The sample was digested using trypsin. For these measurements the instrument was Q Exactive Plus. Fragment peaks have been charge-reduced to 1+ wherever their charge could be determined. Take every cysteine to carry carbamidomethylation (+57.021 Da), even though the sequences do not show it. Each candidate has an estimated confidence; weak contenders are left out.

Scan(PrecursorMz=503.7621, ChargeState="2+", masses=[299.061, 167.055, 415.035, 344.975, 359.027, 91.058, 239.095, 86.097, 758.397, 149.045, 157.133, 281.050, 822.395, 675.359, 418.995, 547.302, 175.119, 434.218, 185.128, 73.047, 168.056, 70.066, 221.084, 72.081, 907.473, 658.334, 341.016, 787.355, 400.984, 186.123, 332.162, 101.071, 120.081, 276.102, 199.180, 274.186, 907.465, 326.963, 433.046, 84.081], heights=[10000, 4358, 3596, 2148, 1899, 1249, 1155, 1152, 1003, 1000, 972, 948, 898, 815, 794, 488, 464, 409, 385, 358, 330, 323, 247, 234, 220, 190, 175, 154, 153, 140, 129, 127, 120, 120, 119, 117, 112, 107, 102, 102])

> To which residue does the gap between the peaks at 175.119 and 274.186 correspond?
It works out to 99.067, which fits valine (V) (residue mass 99.068).

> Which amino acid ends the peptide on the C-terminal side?
The residue is arginine (R).

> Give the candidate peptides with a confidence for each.
AIM(+15.99)QLCVR
Conf.: 0.99

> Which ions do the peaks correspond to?
175.119 -> y1, 274.186 -> y2, 434.218 -> y3, 547.302 -> y4, 675.359 -> y5, 822.395 -> y6, 185.128 -> b2, 332.162 -> b3, 658.334 -> y5-NH3, 758.397 -> y6-CH4SO, 157.133 -> a2, 72.081 -> V immonium, 86.097 -> L/I immonium, 101.071 -> Q immonium